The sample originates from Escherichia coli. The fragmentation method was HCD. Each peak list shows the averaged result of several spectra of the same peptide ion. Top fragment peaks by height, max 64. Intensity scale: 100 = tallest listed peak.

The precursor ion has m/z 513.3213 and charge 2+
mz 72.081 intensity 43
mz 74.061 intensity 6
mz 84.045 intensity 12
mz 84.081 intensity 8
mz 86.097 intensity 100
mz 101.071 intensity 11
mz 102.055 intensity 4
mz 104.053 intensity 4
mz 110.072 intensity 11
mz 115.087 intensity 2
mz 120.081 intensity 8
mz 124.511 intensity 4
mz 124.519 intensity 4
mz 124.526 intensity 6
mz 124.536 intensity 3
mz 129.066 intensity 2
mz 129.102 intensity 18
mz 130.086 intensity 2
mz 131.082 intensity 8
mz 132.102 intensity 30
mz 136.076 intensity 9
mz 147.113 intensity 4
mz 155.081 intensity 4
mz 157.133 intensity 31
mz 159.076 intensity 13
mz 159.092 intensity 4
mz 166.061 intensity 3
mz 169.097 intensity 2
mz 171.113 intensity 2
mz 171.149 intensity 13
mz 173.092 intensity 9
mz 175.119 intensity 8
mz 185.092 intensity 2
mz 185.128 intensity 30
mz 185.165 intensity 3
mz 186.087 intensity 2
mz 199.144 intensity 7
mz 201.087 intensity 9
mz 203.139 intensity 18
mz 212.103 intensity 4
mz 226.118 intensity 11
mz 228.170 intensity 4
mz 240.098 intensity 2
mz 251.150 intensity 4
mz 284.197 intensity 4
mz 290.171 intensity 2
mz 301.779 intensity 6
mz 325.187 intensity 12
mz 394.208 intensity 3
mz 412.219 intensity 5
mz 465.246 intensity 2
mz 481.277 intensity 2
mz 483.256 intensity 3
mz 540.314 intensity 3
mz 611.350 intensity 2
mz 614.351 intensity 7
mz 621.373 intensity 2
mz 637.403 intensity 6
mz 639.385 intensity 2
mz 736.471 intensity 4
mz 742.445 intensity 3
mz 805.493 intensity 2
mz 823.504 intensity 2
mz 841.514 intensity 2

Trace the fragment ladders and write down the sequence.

Precursor neutral mass is 1024.628 Da (m/z 513.3213, charge state 2+).

y series read C-terminus first; origin at water plus a proton (19.018):
y1 132.102: +113.084 = L/I
y2 203.139: +71.037 = A
y3 290.171: +87.032 = S
y ion 614.351: +324.180 = unidentified residues
y ion 742.445: +128.094 = K
y ion 841.514: +99.069 = V
Difference between MH+ and the last y ion: 184.12 = a mass that would fit A + L/I

b series, read from the N-terminus, beginning at a proton (1.007):
b2 185.128: +184.121 = a mass that would fit A + L/I
b3 284.197: +99.069 = V
b ion 637.403: +353.206 = unidentified residues
b ion 736.471: +99.068 = V
b ion 823.504: +87.033 = S
Final b -> MH+ less water: 184.12 = a mass that would fit A + L/I

Across the two ladders, b 637.403 to the complement of y 614.351: 225.11 = a mass that would fit P + Q

What the steps support is (184.121 Da)VK(225.11 Da)VSAL; they leave the rest open. Read L as L or I.

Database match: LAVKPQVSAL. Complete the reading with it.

- LA: calculated 184.121, observed 184.121
- PQ: calculated 225.111, observed 225.11
Whole peptide: calculated 1024.628 Da, measured 1024.628.

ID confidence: very strong, 99%
Labelled peaks: 132.102 = y1; 203.139 = y2; 290.171 = y3; 614.351 = y6; 742.445 = y7; 841.514 = y8; 185.128 = b2; 284.197 = b3; 637.403 = b6; 736.471 = b7; 823.504 = b8; 805.493 = b8-H2O; 157.133 = a2; 131.082 = int SA-CO; 159.076 = int SA; 171.113 = int AV; 226.118 = int PQ; 228.170 = int VK; 325.187 = int PQV; 412.219 = int PQVS; 483.256 = int PQVSA; 72.081 = imm. V; 84.045 = imm. Q-NH3; 84.081 = imm. K-NH3; 86.097 = imm. L/I; 101.071 = imm. Q